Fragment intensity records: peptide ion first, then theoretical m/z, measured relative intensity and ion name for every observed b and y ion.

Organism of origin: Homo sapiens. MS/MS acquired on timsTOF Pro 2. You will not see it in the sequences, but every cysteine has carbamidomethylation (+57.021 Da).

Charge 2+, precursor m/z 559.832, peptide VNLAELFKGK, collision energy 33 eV
204.134|354 y2
214.119|357 b2
327.203|93 b3
332.229|196 y3
398.240|56 b4
479.298|309 y4
592.382|280 y5
640.366|107 b6
721.424|796 y6
792.461|1000 y7
905.545|670 y8
915.530|177 b8
972.551|60 b9
1019.588|241 y9

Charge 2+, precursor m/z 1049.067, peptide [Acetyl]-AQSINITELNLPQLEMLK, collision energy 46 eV
242.114|181 b2
260.197|83 y2
329.146|231 b3
391.237|209 y3
442.230|492 b4
520.280|140 y4
556.273|602 b5
633.364|79 y5
669.357|1000 b6
761.423|98 y6
770.404|208 b7
858.475|812 y7
899.447|159 b8
971.559|224 y8
1012.531|165 b9
1085.602|369 y9
1126.574|72 b10
1198.686|135 y10
1239.658|287 b11
1327.729|166 y11
1428.777|311 y12
1541.861|61 y13
1577.853|24 b14
1655.904|62 y14

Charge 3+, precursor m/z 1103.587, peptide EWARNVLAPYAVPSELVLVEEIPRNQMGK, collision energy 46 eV
415.719|983 y7++
600.812|924 b10++
734.391|639 b13++
830.430|748 y7
869.463|1000 b7
940.500|739 b8
948.504|605 b17++
970.019|874 y17++
1054.581|983 b19++
1055.072|857 y19++
1201.599|185 y10
1413.752|613 y12
1625.904|76 y14

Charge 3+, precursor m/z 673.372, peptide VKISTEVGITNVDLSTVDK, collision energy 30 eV
407.737|541 b8++
438.737|535 y8++
549.288|907 y5
571.824|587 b11++
621.359|628 b12++
662.372|483 y6
678.872|203 b13++
735.414|424 b14++
777.399|866 y7
814.467|564 b8
876.467|1000 y8
1142.642|453 b11

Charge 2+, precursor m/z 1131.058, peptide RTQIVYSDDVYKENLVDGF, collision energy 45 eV
550.287|88 y5
664.330|667 y6
793.373|618 y7
963.489|431 b8
1078.516|1000 b9
1084.531|529 y9

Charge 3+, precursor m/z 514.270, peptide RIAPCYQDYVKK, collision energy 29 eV
219.645|325 b4++
270.192|161 b2
275.208|367 y2
299.660|383 b5++
341.230|1000 b3
374.276|246 y3
390.716|260 y6++
438.282|81 b4
472.248|282 y7++
502.735|322 b8++
537.340|345 y4
584.266|232 b9++
598.313|563 b5
600.790|240 y9++
636.308|236 y10++
652.366|790 y5
697.848|169 b11++
761.376|200 b6
780.425|327 y6
889.435|151 b7
943.488|296 y7
1004.462|260 b8
1103.519|187 y8
1167.525|75 b9
1200.572|93 y9
1266.594|73 b10

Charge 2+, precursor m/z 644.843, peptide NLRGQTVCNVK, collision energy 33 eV
360.224|723 y3
384.235|812 b3
520.255|661 y4
569.315|562 b5
670.363|286 b6
769.432|1000 b7
848.429|786 y7
929.462|652 b8
1043.505|473 b9
1142.573|438 b10

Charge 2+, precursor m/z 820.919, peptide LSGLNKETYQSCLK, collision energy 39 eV
420.228|815 y3
507.260|1000 y4
613.367|511 b6
635.318|163 y5
798.381|533 y6
843.457|81 b8
899.429|874 y7
1028.472|170 y8
1156.567|467 y9

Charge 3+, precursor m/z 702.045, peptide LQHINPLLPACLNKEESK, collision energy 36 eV
303.672|89 b5++
352.198|216 b6++
363.187|540 y3
379.209|279 b3
408.740|343 b7++
465.282|486 b8++
492.293|362 b4
504.245|333 y8++
513.808|403 b9++
539.763|340 y9++
549.327|32 b10++
588.290|876 y10++
606.336|1000 b5
620.325|295 y5
644.832|29 y11++
701.374|73 y12++
703.389|194 b6
734.368|298 y6
749.900|295 y13++
806.922|343 y14++
816.473|527 b7
847.452|330 y7
863.464|352 y15++
929.557|152 b8
931.993|375 y16++
979.512|63 b17++
1007.483|229 y8
1078.520|171 y9
1097.647|133 b10
1175.573|711 y10
1288.657|251 y11
1401.741|111 y12
1498.793|165 y13

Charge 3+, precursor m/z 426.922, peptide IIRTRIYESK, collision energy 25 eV
448.745|1000 y7++
458.790|572 b7++
523.311|877 b8++
526.251|906 y4
526.796|826 y8++
566.827|775 b9++
583.338|457 y9++
639.335|725 y5
916.573|565 b7

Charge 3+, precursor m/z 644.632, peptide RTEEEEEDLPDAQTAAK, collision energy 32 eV
218.150|290 y2
387.199|176 b3
390.235|265 y4
401.209|778 y8++
452.188|673 b7++
457.751|621 y9++
509.702|537 b8++
516.241|349 b4
589.330|139 y6
614.770|269 b10++
645.284|340 b5
704.357|383 y7
774.326|333 b6
801.410|1000 y8
903.369|179 b7
914.494|247 y9
1018.396|809 b8
1029.521|216 y10
1131.480|407 b9
1414.597|265 b12

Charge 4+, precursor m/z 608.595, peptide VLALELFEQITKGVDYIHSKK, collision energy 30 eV
499.299|520 y4
526.324|509 b5
638.356|440 y11++
694.898|1000 y12++
775.446|406 y6
823.449|646 y14++
890.473|194 y7
896.983|852 y15++
953.525|457 y16++
1018.047|314 y17++
1046.563|292 y9
1174.658|451 y10

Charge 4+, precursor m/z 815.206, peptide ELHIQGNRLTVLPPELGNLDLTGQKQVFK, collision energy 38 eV
380.193|210 b3
389.235|932 y6++
417.745|871 y7++
468.269|580 y8++
493.277|469 b4
521.308|617 y4
524.811|469 y9++
581.820|871 b10++
582.325|938 y10++
631.354|401 b11++
678.357|222 b6
687.896|488 b12++
724.399|1000 y13++
834.483|451 y7
849.470|648 b15++
893.989|432 y16++
934.523|543 b17++
935.531|235 y8
942.515|722 y17++
991.545|525 b18++
999.057|512 y18++
1048.087|568 b19++
1048.591|549 y19++
1048.615|340 y9
1105.600|426 b20++
1163.642|247 y10
1261.701|290 b11
1276.726|420 y11
1374.785|247 b12
1447.790|56 y13